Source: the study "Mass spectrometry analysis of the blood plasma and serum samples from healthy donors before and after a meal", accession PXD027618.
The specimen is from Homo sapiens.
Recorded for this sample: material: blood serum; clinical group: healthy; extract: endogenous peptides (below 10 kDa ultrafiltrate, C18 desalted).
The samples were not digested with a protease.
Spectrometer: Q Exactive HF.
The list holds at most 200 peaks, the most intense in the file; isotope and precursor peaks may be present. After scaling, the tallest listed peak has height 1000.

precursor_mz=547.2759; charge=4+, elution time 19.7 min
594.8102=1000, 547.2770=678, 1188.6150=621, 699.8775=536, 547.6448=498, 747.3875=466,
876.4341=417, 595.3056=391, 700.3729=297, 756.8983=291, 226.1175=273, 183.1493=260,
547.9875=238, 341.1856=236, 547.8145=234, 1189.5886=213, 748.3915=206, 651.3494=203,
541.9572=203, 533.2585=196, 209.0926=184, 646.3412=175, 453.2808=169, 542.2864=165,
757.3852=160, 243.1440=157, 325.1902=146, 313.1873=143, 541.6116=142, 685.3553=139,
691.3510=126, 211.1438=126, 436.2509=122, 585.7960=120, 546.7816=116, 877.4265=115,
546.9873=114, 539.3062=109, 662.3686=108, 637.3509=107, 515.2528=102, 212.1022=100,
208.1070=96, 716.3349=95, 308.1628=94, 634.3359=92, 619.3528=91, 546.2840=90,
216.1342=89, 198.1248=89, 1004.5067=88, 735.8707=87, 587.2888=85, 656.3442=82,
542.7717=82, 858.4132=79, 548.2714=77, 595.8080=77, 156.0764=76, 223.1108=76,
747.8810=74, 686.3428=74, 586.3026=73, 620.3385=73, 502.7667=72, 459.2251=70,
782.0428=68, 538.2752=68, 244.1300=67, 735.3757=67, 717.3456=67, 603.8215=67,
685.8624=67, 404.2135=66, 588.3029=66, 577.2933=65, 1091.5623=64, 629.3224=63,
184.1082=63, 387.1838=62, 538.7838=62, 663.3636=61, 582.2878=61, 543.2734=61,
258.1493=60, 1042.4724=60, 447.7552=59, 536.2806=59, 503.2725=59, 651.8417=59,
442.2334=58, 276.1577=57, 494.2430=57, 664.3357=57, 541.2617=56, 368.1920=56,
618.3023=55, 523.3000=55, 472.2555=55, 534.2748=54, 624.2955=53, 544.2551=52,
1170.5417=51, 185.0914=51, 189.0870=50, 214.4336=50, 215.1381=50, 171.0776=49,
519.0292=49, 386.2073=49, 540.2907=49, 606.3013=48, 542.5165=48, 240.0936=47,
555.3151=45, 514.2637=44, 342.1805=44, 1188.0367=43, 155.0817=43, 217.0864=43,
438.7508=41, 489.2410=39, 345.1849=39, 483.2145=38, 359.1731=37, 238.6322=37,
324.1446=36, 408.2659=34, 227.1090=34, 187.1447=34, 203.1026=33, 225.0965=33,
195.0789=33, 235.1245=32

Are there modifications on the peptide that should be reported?
None to report.

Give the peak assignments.
y2 at 244.13, y3 at 341.19, y6 at 735.38, y6++ at 368.19, y9++ at 539.31, y10++ at 603.82, y11++ at 685.36, y12++ at 735.87, b2 at 189.09, b3 at 345.18, b4 at 459.23, b5 at 587.29, b6 at 716.33, y2-H2O at 226.12, y10-H2O at 1188.62, y10-H2O++ at 594.81, b2-H2O at 171.08, precursor-H2O++++ at 542.77, precursor++++ at 547.28, y11++ 13C at 685.86

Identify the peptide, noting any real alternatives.
STRNQETYETLKHEKPPQ (confidence 0.99)

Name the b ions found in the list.
b2, b3, b4, b5 and b6.